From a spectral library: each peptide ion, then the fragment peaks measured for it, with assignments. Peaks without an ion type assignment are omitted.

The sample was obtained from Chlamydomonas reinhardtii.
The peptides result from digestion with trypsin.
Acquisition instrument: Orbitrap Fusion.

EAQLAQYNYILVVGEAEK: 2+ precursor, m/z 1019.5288
(258.107 0.24) GEA internal
(311.134 0.57) b3-18
(329.145 0.71) b3
(424.220 0.34) b4-18
(442.229 0.28) b4
(533.256 1.00) y5
(632.325 0.75) y6
(731.391 0.27) y7
(844.476 0.50) y8
(1234.670 0.26) y11
(1397.731 0.40) y12
(1525.790 0.45) y13
Est. probability: 0.99

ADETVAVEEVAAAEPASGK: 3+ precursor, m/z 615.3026
(291.166 0.32) y3
(399.151 0.22) b4-18
(459.256 1.00) y5
(498.220 0.26) b5-18
(516.230 0.22) b5
(569.256 0.38) b6-18
(570.287 0.22) y6-18
(588.299 0.45) y6
(659.336 0.62) y7
(686.335 0.29) b7
(730.373 0.81) y8
(801.410 0.81) y9
(944.420 0.29) b9
(1029.522 0.29) y11
Est. probability: 0.99

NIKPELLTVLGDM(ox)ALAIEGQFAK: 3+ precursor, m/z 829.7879
(200.139 0.18) a2
(228.133 0.12) b2
(365.217 0.12) y3
(495.805 0.15) b9-18^2
(550.298 0.40) y5
(679.341 0.54) y6
(695.409 0.12) b6
(792.427 0.48) y7
(808.484 0.16) b7
(863.461 1.00) y8
(891.525 0.17) b8-18
(976.542 0.33) y9
(1008.606 0.21) b9
Est. probability: 0.99

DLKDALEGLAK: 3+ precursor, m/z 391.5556
(102.055 0.12) imm(E)
(129.102 0.69) y1-18
(130.086 0.34) y1-17
(147.113 0.45) y1
(200.139 0.19) y2-18
(201.123 0.75) a2
(218.150 0.90) y2
(229.118 0.10) b2
(300.155 0.19) DAL internal
(315.166 0.24) KDA internal
(331.233 0.15) y3
(339.202 0.11) b3-18
(388.255 0.88) y4
(428.250 0.20) LKDA internal
(454.229 0.20) b4-18
(472.240 0.33) b4
(499.287 0.41) y5-18
(515.282 0.14) a5
(517.297 0.75) y5
(543.277 1.00) b5
(656.362 0.29) b6
Est. probability: 0.99